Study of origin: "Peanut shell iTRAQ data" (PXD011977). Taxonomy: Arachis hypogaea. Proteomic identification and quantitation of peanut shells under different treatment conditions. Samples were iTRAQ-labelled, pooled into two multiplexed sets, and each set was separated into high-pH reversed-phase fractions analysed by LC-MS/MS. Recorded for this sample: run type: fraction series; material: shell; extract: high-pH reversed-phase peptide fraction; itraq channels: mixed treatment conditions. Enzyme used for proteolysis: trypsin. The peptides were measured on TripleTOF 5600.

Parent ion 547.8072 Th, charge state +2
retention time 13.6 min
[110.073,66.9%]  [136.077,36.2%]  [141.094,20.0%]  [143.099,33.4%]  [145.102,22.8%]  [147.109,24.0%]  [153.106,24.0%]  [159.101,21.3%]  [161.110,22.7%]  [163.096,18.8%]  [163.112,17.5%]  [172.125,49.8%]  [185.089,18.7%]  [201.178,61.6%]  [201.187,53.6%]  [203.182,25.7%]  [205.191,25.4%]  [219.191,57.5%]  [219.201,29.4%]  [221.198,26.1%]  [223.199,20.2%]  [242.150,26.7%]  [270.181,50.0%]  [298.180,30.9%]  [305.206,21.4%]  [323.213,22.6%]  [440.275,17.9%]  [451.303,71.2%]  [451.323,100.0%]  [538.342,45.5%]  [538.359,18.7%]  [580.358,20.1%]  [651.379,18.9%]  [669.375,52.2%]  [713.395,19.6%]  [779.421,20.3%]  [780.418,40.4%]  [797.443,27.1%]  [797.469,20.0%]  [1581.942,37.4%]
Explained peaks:
451.323  y(1)
538.342  y(2)
669.375  y(3)
797.443  y(4)
185.089  b(2)
298.180  b(3)
651.379  y(3)-H2O
779.421  y(4)-H2O
780.418  y(4)-NH3
270.181  a(3)
305.206  whole tag
Ranked matches:
* [Acetyl]-AAIQMSK[iTRAQ8plex] (confident, 99%)
Mods: acetylation on the N-terminus and an iTRAQ 8-plex tag on K7 | Monoisotopic mass: 1093.6108 Da | Intensity explained: 32% | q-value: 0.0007 | Neutral mass: 1093.600 Da | Order not shown by the fragments: A1-A2